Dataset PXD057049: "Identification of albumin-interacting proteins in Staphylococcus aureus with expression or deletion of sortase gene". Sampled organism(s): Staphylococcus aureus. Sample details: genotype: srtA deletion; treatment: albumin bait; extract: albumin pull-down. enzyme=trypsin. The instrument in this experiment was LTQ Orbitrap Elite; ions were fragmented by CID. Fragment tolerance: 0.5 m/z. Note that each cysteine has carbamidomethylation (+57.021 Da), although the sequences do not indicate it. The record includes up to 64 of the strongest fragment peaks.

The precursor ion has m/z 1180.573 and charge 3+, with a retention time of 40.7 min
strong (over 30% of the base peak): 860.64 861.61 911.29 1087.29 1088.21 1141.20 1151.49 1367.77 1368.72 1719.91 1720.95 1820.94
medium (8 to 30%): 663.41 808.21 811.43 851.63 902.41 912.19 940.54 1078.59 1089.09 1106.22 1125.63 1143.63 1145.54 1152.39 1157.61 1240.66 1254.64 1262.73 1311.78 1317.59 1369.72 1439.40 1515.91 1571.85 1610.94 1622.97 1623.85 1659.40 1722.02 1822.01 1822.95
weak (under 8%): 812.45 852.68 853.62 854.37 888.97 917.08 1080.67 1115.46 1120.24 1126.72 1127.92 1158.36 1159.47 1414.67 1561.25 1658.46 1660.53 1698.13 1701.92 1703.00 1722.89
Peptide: no confident match
Precursor neutral mass: 3538.697 Da